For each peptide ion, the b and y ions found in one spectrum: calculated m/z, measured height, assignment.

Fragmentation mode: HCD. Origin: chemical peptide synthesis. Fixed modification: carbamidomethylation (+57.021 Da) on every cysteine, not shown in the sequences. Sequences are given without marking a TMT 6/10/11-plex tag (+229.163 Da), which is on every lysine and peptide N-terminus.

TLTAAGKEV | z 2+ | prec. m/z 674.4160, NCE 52
331.218 = 100 = b1
444.302 = 50 = b2
545.350 = 45 = b3
604.387 = 5 = y3
616.387 = 21 = b4
661.408 = 8 = y4
687.424 = 7 = b5
732.445 = 5 = y5
744.445 = 4 = b6
803.482 = 4 = y6
904.530 = 2 = y7

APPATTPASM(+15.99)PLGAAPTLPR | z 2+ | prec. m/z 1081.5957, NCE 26
272.172 = 2 = y2
301.207 = 33 = b1
398.260 = 7 = b2
566.350 = 5 = b4
583.356 = 5 = y5
667.398 = 5 = b5
768.445 = 9 = b6
931.496 = 100 = y19^2+
992.589 = 2 = y10
1394.746 = 2 = y14

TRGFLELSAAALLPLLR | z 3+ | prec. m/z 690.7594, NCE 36
175.119 = 33 = y1
244.163 = 2 = b2^2+
249.674 = 7 = y4^2+
288.203 = 4 = y2
306.216 = 3 = y5^2+
402.750 = 5 = b5^2+
467.271 = 72 = b6^2+
498.340 = 78 = y4
523.813 = 30 = b7^2+
544.340 = 3 = b3
567.329 = 70 = b8^2+
602.848 = 65 = b9^2+
611.424 = 38 = y5
638.367 = 85 = b10^2+
673.885 = 93 = b11^2+
690.435 = 100 = y13^2+
724.508 = 39 = y6
730.427 = 47 = b12^2+
786.969 = 13 = b13^2+
795.545 = 54 = y7
866.582 = 48 = y8
933.536 = 23 = b6
937.619 = 28 = y9
948.580 = 4 = b16^2+
1024.651 = 42 = y10
1046.620 = 10 = b7
1133.652 = 6 = b8
1137.735 = 13 = y11
1204.689 = 4 = b9
1266.778 = 4 = y12
1275.726 = 4 = b10
1346.763 = 10 = b11

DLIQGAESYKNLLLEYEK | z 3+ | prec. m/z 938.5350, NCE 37
345.197 = 100 = b1
376.276 = 77 = y1
458.281 = 96 = b2
505.318 = 29 = y2
571.365 = 78 = b3
668.382 = 54 = y3
699.424 = 45 = b4
756.445 = 18 = b5
782.443 = 36 = b10^2+
797.424 = 49 = y4
804.492 = 15 = y9^2+
827.482 = 17 = b6
839.464 = 57 = b11^2+
886.024 = 6 = y10^2+
896.006 = 47 = b12^2+
910.508 = 52 = y5
929.540 = 21 = y11^2+
952.548 = 43 = b13^2+
956.525 = 17 = b7
994.061 = 9 = y12^2+
1009.090 = 18 = b14^2+
1023.592 = 32 = y6
1029.580 = 7 = y13^2+
1043.557 = 8 = b8
1058.091 = 22 = y14^2+
1073.612 = 22 = b15^2+
1122.120 = 21 = y15^2+
1136.676 = 10 = y7
1155.143 = 3 = b16^2+
1178.662 = 16 = y16^2+
1206.620 = 7 = b9
1219.665 = 9 = b17^2+
1235.204 = 8 = y17^2+
1250.719 = 12 = y8

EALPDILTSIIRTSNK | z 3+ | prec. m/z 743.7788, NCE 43
359.213 = 61 = b1
376.276 = 17 = y1
417.753 = 3 = y5^2+
430.250 = 100 = b2
474.295 = 3 = y6^2+
490.319 = 8 = y2
530.837 = 2 = y7^2+
543.334 = 70 = b3
574.353 = 4 = y8^2+
577.351 = 16 = y3
624.877 = 4 = y9^2+
678.398 = 23 = y4
681.419 = 4 = y10^2+
737.961 = 30 = y11^2+
755.414 = 59 = b5
776.469 = 3 = b12^2+
795.475 = 2 = y12^2+
834.500 = 3 = y5
844.001 = 31 = y13^2+
868.498 = 20 = b6
870.509 = 2 = b14^2+
900.543 = 5 = y14^2+
927.530 = 2 = b15^2+
936.062 = 8 = y15^2+
947.584 = 2 = y6
981.582 = 5 = b7
1082.630 = 1 = b8
1147.700 = 3 = y8
1169.661 = 2 = b9
1248.747 = 4 = y9
1361.831 = 4 = y10
1474.915 = 2 = y11
1589.942 = 1 = y12
1686.995 = 3 = y13

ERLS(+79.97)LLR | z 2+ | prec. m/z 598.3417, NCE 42
175.119 = 100 = y1
288.203 = 9 = y2
359.213 = 12 = b1
401.287 = 10 = y3
515.314 = 13 = b2
628.398 = 4 = b3

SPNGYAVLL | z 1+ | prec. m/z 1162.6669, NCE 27
317.202 = 21 = b1
528.298 = 11 = b3
585.319 = 8 = b4
748.383 = 40 = b5
819.420 = 58 = b6
846.472 = 31 = y8
918.488 = 100 = b7
1031.572 = 77 = b8